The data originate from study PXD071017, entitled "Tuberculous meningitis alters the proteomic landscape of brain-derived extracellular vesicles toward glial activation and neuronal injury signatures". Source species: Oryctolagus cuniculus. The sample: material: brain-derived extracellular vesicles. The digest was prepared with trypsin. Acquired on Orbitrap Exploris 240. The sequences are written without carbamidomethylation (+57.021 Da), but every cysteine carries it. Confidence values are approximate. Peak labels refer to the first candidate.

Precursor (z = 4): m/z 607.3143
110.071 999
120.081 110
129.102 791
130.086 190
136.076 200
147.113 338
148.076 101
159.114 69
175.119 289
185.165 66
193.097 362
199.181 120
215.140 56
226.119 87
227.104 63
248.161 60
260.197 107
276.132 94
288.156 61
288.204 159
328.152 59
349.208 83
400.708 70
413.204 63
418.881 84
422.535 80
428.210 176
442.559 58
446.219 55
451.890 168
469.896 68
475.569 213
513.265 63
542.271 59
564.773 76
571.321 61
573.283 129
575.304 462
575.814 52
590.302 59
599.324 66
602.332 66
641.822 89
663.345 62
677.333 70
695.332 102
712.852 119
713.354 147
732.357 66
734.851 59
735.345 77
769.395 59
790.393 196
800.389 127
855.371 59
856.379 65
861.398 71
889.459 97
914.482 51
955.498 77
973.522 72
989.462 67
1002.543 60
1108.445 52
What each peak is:
- 110.071: imm H
- 120.081: b2-H2O++
- 129.102: y1-H2O
- 130.086: y1-NH3
- 147.113: y1
- 226.119: int QP
- 227.104: int PE
- 248.161: y2
- 276.132: int FQ
- 288.156: y5++
- 328.152: int PET
- 349.208: y3
- 428.210: b11+++
- 451.890: b12+++
- 475.569: b13+++
- 513.265: b14+++
- 564.773: b10-NH3++
- 573.283: b10++
- 575.304: y5
- 641.822: b11++
- 677.333: b12++
- 712.852: b13++
- 713.354: b13++ iso1
- 769.395: b14++
- 790.393: y7
- 889.459: y8
- 1002.543: y9
Putative IDs:
* KQSKPGEDFQHAALVSQPETTK [0.90]
Molecular formula: C105H168N30O36
Intensity explained: 60%
Backbone bonds with an ion: 10 of 21
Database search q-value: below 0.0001
From protein: Microtubule-associated protein (MAP2, A0A5F9CBQ4)
Organism: Oryctolagus cuniculus